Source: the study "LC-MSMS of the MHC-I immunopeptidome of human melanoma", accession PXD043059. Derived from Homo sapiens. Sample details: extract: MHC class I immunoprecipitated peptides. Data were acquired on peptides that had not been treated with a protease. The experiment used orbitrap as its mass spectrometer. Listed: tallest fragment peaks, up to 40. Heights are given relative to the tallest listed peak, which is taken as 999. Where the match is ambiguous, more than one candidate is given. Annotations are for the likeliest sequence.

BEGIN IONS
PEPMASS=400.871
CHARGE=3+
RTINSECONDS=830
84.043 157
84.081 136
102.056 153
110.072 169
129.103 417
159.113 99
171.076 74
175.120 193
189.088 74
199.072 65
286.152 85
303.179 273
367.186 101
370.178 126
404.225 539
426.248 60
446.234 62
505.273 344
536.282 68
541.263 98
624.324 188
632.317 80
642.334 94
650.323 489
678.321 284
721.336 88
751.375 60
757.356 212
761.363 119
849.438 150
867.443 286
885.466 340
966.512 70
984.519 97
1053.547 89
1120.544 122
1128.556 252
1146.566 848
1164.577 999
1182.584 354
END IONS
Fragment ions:
| m/z | ion |
|---|---|
| 175.120 | y1 |
| 303.179 | y3 |
| 404.225 | y4 |
| 505.273 | y5 |
| 642.334 | y6 |
| 757.356 | y7 |
| 984.519 | y9 |
| 536.282 | y10²⁺ |
| 286.152 | y3-NH3 |
| 624.324 | y6-H2O |
| 370.178 | y7-H2O²⁺ |
| 867.443 | y8-H2O |
| 966.512 | y9-H2O |
| 1053.547 | y10-H2O |
| 199.072 | b2-H2O |
| 541.263 | b5-H2O |
| 678.321 | b6-H2O |
| 102.056 | a1 |
| 189.088 | a2 |
| 84.081 | imm K-NH3 |
| 110.072 | imm H |
First choice: ESVKDHTTAGR
Match confidence: near certain
Modified residues: none | Molecular formula: C48H81N17O19 | Theoretical neutral mass: 1199.5895 Da | Source protein: Protein sel-1 homolog 1 (SEL1L, Q9UBV2) | Location: 43-53 | Species: Homo sapiens | Precursor neutral mass: 1199.591 Da | Residues the ladder does not order: V3-K4, A9-G10